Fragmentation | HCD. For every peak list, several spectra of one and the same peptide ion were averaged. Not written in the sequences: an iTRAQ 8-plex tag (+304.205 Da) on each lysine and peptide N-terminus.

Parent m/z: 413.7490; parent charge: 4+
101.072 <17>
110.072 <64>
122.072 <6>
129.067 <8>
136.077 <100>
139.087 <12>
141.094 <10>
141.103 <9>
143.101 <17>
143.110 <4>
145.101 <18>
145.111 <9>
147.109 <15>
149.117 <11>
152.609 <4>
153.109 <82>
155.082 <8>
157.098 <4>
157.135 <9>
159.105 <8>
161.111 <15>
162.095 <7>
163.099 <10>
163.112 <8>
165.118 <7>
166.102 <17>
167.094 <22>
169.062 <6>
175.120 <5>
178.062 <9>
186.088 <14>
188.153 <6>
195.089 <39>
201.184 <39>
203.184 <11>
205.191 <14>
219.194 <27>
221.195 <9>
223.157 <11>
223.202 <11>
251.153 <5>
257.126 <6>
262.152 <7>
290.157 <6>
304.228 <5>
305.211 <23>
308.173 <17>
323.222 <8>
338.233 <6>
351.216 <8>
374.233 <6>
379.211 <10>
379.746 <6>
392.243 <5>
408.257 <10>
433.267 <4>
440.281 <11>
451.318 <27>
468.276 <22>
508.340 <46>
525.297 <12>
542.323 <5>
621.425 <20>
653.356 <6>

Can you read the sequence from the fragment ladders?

The precursor appears at m/z 413.7490 with charge 4+; its neutral mass is 1650.967 Da.

y fragments, read from the C-terminus, starting with one water and one proton (19.018):
y1 451.318: +432.300 = K(+304.21)
y2 508.340: +57.022 = G
y3 621.425: +113.085 = L/I
Delta (MH+ - last y): 1030.55 = a gap, not read here

For the b series, read from the N-terminus and start from a proton (1.007):
b1 468.276: +467.269 = Y with the terminal +304.21
b2 525.297: +57.021 = G
b3 653.356: +128.059 = Q

Across the two ladders, b 653.356 to the complement of y 621.425: 378.20 = a gap, not read here

Sequence with mass gaps: YGQ<378.20>LGK. L = Leu or Ile.

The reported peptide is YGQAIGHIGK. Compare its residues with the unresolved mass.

Gap 378.20 -> AIGH (378.202)
Its calculated mass is 1650.967 Da, and the precursor gives 1650.967.

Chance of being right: 0.99
Peak assignments: y1 = 451.318, y2 = 508.340, y3 = 621.425, y4++ = 379.746, y5++ = 408.257, b1 = 468.276, b2 = 525.297, b3 = 653.356, a1 = 440.281, internal GQA = 257.126, internal IGH = 308.173, internal AIGH = 379.211, imm. Q = 101.072, imm. H = 110.072, imm. Y = 136.077, intact tag = 305.211